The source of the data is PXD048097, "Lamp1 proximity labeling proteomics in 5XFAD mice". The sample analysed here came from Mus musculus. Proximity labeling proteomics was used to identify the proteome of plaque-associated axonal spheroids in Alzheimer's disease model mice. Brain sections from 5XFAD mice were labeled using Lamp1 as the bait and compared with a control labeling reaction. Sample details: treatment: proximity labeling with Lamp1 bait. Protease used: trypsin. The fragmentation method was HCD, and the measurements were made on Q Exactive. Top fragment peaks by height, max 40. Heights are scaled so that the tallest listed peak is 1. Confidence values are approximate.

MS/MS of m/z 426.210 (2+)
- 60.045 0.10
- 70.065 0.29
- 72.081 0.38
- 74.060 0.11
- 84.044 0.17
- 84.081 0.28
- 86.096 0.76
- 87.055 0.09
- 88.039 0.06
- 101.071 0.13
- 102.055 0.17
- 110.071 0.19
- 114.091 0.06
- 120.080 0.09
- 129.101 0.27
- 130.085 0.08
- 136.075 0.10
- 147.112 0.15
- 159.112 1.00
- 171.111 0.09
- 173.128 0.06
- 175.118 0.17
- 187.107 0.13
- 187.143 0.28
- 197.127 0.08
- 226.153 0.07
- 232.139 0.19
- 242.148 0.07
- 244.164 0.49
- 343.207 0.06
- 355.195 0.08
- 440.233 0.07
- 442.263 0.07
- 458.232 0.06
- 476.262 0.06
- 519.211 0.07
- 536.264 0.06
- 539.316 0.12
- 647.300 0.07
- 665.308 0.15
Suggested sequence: SLDYEPK
Certainty: 0.95
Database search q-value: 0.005
Protein: Zinc finger with KRAB and SCAN domains 5 (Zkscan5, F6SSC9)
Protein's organism: Mus musculus
Measured neutral mass: 850.405 Da
Residues whose order the peaks leave open: S1-D3, Y4-E5
Ion assignments: 86.096 L/I immonium, 244.164 y2, 70.065 P immonium, 84.081 K-NH3 immonium, 129.101 y1-H2O, 84.044 E-H2O immonium, 102.055 E immonium, 147.112 y1, 60.045 a1, 136.075 Y immonium, 355.195 y3-H2O, 130.085 y1-NH3, 226.153 y2-H2O, 88.039 D immonium, 536.264 y4, 173.128 a2